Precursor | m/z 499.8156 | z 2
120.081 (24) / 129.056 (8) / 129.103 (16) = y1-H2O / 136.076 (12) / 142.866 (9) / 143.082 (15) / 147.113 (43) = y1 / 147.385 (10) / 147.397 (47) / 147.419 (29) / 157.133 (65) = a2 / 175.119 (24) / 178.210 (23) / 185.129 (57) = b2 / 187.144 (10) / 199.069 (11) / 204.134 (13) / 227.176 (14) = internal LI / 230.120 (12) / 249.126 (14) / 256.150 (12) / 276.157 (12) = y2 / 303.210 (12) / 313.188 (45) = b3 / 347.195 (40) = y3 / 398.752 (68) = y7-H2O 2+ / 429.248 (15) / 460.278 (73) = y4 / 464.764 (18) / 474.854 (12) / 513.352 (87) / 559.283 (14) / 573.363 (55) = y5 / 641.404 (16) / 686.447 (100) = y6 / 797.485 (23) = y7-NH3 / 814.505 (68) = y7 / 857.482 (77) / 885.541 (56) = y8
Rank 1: LAQLIIAEK (near certain, 99%)
Calculated monoisotopic mass: 997.6172 Da | Precursor mass error: -0.5 ppm | Matched intensity: 58% | Precursor neutral mass: 997.617 Da | Stretches of unproven order: none

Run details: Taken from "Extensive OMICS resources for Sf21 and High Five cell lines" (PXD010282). Organisms in this study: Spodoptera frugiperda and Trichoplusia ni. Sample conditions: strain: High Five; material: cells; extract: tryptic peptides, high pH reversed-phase prefractionated; method: MaxQuant Andromeda peak list, HCD FTMS. enzyme=trypsin. Fragments with a clear isotope pattern were recalculated as singly charged ions.